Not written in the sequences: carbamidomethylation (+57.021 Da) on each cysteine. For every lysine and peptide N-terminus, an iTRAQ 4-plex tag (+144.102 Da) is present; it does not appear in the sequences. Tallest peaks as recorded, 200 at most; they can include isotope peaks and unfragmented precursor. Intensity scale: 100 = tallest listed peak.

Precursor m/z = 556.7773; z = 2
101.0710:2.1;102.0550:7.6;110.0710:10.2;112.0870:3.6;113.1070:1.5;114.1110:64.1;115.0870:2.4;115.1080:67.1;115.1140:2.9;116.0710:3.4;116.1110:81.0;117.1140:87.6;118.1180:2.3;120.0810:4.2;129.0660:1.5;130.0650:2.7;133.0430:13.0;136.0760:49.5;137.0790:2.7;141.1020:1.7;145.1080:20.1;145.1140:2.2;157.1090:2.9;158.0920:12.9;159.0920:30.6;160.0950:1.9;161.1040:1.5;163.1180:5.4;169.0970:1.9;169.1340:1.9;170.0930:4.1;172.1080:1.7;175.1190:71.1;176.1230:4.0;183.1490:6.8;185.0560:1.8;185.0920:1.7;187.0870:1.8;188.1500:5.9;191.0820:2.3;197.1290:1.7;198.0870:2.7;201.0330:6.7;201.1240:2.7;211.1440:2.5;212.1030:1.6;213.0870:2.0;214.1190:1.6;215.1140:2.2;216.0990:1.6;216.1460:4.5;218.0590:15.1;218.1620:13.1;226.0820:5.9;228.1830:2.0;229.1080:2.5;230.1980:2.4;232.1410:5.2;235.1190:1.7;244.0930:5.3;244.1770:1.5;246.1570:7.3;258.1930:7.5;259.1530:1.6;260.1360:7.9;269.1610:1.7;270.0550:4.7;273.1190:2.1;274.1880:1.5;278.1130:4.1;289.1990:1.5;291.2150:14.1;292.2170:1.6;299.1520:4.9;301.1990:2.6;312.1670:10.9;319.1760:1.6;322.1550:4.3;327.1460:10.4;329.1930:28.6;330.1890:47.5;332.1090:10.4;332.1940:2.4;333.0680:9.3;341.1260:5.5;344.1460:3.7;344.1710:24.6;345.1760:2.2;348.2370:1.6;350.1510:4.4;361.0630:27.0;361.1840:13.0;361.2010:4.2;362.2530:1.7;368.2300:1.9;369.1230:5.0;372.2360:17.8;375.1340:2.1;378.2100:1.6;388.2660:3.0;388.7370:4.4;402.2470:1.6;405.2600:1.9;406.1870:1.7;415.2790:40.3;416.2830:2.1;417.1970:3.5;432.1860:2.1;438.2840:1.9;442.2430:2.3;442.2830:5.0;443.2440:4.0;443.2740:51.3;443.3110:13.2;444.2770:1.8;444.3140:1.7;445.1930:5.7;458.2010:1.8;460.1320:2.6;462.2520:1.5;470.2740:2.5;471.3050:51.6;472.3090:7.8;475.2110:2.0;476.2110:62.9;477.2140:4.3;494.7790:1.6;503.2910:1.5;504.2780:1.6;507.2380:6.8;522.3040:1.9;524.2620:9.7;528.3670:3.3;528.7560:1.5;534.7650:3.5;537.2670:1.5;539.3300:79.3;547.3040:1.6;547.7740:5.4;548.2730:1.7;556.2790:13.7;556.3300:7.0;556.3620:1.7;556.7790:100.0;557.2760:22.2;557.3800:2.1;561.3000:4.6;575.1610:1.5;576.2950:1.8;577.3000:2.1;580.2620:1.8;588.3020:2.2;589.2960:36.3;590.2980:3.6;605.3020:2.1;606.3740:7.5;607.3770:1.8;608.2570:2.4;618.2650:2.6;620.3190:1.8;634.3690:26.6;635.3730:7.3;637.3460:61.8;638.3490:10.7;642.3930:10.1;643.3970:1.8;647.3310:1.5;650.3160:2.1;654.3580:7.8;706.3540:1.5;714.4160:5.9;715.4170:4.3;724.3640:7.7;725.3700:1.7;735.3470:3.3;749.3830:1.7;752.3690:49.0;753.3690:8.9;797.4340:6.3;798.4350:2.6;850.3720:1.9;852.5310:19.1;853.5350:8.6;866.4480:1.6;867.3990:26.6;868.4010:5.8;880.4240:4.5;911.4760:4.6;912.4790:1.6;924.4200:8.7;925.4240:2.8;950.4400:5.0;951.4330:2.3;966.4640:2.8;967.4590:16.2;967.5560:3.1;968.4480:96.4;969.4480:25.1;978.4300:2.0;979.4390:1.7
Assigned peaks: 112.09 [imm R-NH3], 114.11 [reporter ion], 115.11 [reporter ion], 115.11 [reporter ion], 116.11 [reporter ion], 117.11 [reporter ion], 118.12 [reporter ion+i], 136.08 [imm Y], 137.08 [imm Y+i], 145.11 [intact tag], 157.11 [y1-H2O], 158.09 [y1-NH3], 159.09 [imm W], 160.10 [imm W+i], 175.12 [y1], 176.12 [y1+i], 218.16 [a1], 246.16 [b1], 319.18 [y4²⁺], 344.15 [internal DDL], 344.17 [y2-NH3], 345.18 [y2-NH3+i], 361.18 [b2], 361.20 [y2], 458.20 [b3-H2O], 476.21 [b3], 477.21 [b3+i], 507.24 [y3-NH3], 524.26 [y3], 547.77 [precursor-H2O²⁺], 548.27 [precursor-H2O²⁺+i], 556.78 [precursor²⁺], 557.28 [precursor²⁺+i], 561.30 [a4], 589.30 [b4], 590.30 [b4+i], 620.32 [y4-NH3], 637.35 [y4], 638.35 [y4+i], 735.35 [y5-NH3], 850.37 [y6-NH3], 867.40 [y6], 868.40 [y6+i]
Peptide call: TDDLYWR
Posterior probability: 0.99
Molecular formula: C48[13C]3H73N12[15N]O15; Calculated monoisotopic mass: 1111.5420 Da; Protein match: Sperm-associated microtubule inner protein 4 (Spmip4, Q9D5Y0); Residues the ladder does not order: none

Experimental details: Species: Mus musculus. Sample conditions: material: sperm; itraq mix: Cmtm4 knockout and wild type. The digesting enzyme was trypsin. Instrument = Q Exactive.